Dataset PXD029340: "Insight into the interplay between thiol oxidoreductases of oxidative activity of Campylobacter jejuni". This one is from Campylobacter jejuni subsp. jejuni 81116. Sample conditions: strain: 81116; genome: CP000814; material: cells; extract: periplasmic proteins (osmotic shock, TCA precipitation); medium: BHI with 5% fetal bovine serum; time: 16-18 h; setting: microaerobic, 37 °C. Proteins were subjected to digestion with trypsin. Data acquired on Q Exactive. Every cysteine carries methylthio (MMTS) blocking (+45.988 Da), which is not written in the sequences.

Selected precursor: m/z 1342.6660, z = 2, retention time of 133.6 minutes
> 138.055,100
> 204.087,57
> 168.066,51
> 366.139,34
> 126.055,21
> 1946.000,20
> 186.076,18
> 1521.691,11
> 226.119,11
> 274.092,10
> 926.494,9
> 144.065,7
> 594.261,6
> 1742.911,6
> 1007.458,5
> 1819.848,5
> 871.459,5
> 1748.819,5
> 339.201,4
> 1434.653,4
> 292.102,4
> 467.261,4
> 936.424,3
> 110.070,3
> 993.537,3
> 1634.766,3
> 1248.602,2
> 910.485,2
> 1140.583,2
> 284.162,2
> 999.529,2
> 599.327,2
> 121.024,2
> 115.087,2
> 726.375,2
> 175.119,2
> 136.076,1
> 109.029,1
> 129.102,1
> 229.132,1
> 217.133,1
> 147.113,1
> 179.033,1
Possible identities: {"AVPQIQDLANISGEQIANIDSSNMR": 0.90}
Modifications: none
Formula: C111H186N34O41S
Bonds covered: 10 of 24
Measured neutral mass: 2683.317 Da
Fragment assignments:
m/z 1521.691: y(14)
m/z 594.261: y(5)
m/z 1007.458: y(9)
m/z 1819.848: y(17)
m/z 1748.819: y(16)
m/z 1434.653: y(13)
m/z 936.424: y(8)
m/z 1634.766: y(15)
m/z 1248.602: y(11)
m/z 175.119: y(1)